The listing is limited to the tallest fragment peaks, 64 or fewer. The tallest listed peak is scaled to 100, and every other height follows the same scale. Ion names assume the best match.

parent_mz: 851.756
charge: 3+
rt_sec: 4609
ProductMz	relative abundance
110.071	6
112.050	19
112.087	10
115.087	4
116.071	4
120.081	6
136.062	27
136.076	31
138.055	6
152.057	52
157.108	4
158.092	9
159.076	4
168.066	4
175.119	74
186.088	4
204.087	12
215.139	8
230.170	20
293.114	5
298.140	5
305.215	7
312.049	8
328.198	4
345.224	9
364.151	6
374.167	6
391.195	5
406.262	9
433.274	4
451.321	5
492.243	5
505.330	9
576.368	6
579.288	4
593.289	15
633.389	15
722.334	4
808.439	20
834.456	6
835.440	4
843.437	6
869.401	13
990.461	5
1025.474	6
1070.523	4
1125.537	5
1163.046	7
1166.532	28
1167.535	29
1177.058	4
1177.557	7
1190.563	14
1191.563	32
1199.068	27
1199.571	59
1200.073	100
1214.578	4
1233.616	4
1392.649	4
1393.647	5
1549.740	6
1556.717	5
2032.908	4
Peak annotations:
112.09 → immonium R-NH3
120.08 → immonium F
136.08 → immonium Y
157.11 → y1-H2O
158.09 → y1-NH3
175.12 → y1
298.14 → int PAE
305.22 → tag ion
374.17 → y3-NH3
391.20 → y3
406.26 → b1
492.24 → y4
505.33 → b2
576.37 → b3
593.29 → y5
633.39 → b4
722.33 → y6
869.40 → y7
1166.53 → y10
1167.54 → y10 M+1
1392.65 → y12-NH3
1393.65 → y12-NH3 M+1
Possible sequences: {"(tmtpro)-TVAGYGQYSRPAEFETTSER": "99%"}
Formula: C105[13C]7H170N28[15N]2O38
Calculated mass: 2552.2468 Da
Matched intensity: 35%
Backbone bonds with an ion: 11 of 19
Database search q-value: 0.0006
Source protein: Ephrin type-B receptor 3 (EPHB3, P54753)
Species: Homo sapiens
Measured neutral mass: 2552.246 Da

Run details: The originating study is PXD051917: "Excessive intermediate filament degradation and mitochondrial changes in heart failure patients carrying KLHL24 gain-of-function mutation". In terms of species, the sample is from Homo sapiens. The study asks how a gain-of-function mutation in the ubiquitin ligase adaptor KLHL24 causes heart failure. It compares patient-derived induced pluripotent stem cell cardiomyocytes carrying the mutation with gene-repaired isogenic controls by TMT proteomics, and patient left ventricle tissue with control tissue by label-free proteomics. Enzyme used for proteolysis: trypsin. MS/MS on Orbitrap Exploris 480, fragmentation by HCD.